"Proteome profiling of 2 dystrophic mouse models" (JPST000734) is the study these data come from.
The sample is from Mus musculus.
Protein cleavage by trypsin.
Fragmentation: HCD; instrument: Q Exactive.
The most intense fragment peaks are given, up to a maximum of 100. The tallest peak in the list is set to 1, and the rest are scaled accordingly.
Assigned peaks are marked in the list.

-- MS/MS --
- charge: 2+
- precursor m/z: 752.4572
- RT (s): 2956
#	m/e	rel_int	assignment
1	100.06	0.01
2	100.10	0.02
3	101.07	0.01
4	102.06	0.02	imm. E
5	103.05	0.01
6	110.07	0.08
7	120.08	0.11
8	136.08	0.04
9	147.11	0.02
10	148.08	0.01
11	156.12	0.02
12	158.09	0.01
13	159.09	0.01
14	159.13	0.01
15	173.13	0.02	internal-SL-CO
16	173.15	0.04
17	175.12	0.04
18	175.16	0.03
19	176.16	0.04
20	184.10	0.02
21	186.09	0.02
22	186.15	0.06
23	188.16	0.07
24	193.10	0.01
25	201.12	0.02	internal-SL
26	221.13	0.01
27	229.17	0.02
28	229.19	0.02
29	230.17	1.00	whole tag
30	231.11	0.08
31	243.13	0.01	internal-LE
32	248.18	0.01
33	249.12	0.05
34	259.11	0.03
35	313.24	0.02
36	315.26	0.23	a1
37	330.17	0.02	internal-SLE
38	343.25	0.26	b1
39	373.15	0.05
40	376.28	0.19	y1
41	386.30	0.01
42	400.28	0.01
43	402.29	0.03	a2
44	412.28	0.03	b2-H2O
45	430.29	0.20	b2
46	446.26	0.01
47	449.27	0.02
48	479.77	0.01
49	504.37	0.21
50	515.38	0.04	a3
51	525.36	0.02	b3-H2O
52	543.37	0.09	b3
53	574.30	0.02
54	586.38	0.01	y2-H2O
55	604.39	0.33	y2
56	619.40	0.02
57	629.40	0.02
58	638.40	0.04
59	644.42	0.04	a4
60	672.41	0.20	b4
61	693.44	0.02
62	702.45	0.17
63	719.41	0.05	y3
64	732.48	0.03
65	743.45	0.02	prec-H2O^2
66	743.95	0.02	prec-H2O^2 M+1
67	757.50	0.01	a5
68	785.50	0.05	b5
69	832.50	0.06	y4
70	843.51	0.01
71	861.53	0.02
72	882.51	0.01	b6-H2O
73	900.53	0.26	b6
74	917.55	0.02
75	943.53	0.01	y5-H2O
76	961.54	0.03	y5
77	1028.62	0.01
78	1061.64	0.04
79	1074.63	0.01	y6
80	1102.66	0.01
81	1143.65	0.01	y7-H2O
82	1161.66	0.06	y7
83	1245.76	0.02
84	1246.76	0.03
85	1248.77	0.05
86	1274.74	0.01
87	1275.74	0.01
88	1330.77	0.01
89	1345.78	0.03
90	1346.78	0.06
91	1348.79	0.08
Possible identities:
1) [TMT6plex]-ISLELDK[Succinyl]K[TMT6plex], probability 90%
PTMs: a TMT 6/10/11-plex tag on the N-terminus, succinylation on K7 and a TMT 6/10/11-plex tag on K8 | Calculated mass: 1502.8962 Da | Error: +2.5 ppm | Matched intensity: 63% | Source protein: Dehydrogenase/reductase SDR family member 7C (Dhrs7c, Q8CHS7) | Position in protein: 138-145 | Protein's organism: Mus musculus